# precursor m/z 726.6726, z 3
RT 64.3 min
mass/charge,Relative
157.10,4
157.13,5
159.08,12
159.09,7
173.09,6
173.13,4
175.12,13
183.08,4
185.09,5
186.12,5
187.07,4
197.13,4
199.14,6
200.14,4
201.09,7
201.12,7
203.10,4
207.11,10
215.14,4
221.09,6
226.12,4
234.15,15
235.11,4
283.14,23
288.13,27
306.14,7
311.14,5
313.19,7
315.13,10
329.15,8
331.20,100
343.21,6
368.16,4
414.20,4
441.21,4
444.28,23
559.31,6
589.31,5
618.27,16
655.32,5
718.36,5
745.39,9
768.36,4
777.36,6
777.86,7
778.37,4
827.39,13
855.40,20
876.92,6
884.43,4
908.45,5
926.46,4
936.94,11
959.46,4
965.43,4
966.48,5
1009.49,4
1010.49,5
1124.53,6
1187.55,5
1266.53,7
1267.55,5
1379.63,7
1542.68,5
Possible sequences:
#1 ASFYGVEN[Deamidated]GKDTYWDIPSK (fairly confident)
Modifications: deamidation on N8
Calculated mass: 2176.9953 Da
Error: +0.3 ppm
Intensity explained: 62%
Bonds covered: 13 of 18
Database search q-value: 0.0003
Measured neutral mass: 2176.996 Da
Fragment annotation:
234.15: y2
331.20: y3
444.28: y4
559.31: y5
745.39: y6
908.45: y7
1009.49: y8
1124.53: y9
655.32: y11^2
777.36: y13^2
855.40: y15^2
936.94: y16^2
159.08: b2
306.14: b3
313.19: y3-18
157.10: y3-18^2
768.36: y13-18^2
288.13: b3-18
185.09: int. PS
186.12: int. GK
207.11: int. SF-28
221.09: int. YG
235.11: int. SF
283.14: int. FY-28
311.14: int. FY
368.16: int. FYG
159.09: Imm-W
777.86: y13^2 isotope

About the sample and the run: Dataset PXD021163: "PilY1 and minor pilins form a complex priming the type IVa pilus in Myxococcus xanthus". Sample from Myxococcus xanthus DK 1622. The sample: strain: DK1622 derivative. Enzyme used for proteolysis: trypsin. These spectra were measured on Q Exactive.